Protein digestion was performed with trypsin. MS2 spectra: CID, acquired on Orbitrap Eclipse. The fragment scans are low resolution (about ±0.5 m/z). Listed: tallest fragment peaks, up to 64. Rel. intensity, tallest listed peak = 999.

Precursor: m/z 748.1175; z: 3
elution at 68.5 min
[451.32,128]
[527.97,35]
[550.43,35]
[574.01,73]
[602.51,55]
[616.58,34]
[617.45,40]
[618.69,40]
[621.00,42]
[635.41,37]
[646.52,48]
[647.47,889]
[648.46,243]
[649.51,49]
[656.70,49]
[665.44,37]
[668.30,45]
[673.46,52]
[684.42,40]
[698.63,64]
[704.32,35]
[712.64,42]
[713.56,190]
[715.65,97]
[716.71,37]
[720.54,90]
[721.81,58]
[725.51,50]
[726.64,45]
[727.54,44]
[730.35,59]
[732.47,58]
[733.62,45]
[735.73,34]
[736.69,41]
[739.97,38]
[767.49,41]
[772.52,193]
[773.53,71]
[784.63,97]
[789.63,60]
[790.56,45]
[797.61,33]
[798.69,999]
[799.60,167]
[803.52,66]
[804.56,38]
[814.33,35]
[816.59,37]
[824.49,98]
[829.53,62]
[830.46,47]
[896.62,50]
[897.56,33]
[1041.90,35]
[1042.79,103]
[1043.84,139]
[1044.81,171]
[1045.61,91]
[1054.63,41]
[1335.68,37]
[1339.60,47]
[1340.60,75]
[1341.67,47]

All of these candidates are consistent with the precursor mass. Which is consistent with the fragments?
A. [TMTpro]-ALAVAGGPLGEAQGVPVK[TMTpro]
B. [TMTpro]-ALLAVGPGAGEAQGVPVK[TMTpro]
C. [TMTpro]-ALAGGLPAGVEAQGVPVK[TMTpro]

Pick B, [TMTpro]-ALLAVGPGAGEAQGVPVK[TMTpro]. The matched b and y ions number 6 for A, 10 for B and 6 for C.

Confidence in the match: near certain
Annotation:
ion	m/z
y1	451.32
b9(2+)	527.97
y2	550.43
b3	602.51
b11(2+)	621.00
y3	647.47
y3 iso1	648.46
b4	673.46
b13(2+)	720.54
b5	772.52
b5 iso1	773.53
b15(2+)	798.69
y5	803.52
y5 iso1	804.56
b6	829.53
b17(2+)	896.62
b9	1054.63